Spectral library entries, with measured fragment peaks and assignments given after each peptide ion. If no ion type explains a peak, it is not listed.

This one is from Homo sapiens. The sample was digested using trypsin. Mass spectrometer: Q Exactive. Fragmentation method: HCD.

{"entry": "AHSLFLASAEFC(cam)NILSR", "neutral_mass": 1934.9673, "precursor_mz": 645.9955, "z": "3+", "x": [133.043, 175.119, 209.104, 262.150, 375.234, 409.219, 556.285, 602.365, 669.365, 740.405, 762.390, 809.435, 909.461, 1038.506], "intensity": [30, 94, 37, 56, 50, 27, 61, 50, 38, 36, 100, 29, 83, 50], "label": ["Imm-C(cam)", "y1", "b2", "y2", "y3", "b4", "b5", "y5", "b6", "b7", "y6", "b8-H2O", "y7", "y8"]}
Estimated confidence: 99%